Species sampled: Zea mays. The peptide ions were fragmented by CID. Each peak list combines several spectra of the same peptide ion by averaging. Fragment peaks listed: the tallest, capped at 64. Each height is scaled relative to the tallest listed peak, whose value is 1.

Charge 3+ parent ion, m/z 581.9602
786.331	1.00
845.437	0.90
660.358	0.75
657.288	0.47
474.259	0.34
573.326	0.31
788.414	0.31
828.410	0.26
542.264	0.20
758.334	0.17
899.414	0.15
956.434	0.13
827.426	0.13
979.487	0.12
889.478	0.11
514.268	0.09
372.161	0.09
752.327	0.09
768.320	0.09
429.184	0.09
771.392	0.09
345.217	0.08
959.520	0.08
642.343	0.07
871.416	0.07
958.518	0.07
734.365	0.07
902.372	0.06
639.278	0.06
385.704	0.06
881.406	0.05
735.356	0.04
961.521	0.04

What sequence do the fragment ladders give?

Precursor neutral mass is 1742.859 Da (m/z 581.9602, charge state 3+).

The y series is read from the C-terminus and starts from water plus a proton (19.018):
y ion 345.217: +326.199 = a gap, not read here
y ion 474.259: +129.042 = E
y ion 573.326: +99.067 = V
y ion 660.358: +87.032 = S
y ion 788.414: +128.056 = Q
y ion 845.437: +57.023 = G
y ion 958.518: +113.081 = L/I
Spacing between the final y ion and MH+: 785.35 = a gap, not read here

The b ions, taken from the N-terminus, build up from a proton (1.007):
b ion 372.161: +371.154 = a gap, not read here
b ion 429.184: +57.023 = G
b ion 542.264: +113.080 = L/I
b ion 657.288: +115.024 = D
b ion 786.331: +129.043 = E
b ion 899.414: +113.083 = L/I
b ion 956.434: +57.020 = G

These singly charged ions give only part of the sequence: [gap 371.154]GLDELGQSVE[gap 326.199]. Mass does not tell L from I, so L stands for either.

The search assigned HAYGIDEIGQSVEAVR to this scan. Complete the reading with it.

The gap of 371.154 is HAY, calculated 371.159.
The gap of 326.199 is AVR, calculated 326.207.
Peptide mass: 1742.859 Da (calculated).

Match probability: 99%
Ions assigned:
345.217 y3
474.259 y4
573.326 y5
660.358 y6
788.414 y7
845.437 y8
958.518 y9
372.161 b3
429.184 b4
542.264 b5
657.288 b6
786.331 b7
899.414 b8
956.434 b9
642.343 y6-H2O
771.392 y7-NH3
385.704 y7-H2O++
827.426 y8-H2O
828.410 y8-NH3
639.278 b6-H2O
768.320 b7-H2O
881.406 b8-H2O
514.268 a5
758.334 a7
871.416 a8
959.520 y9 iso1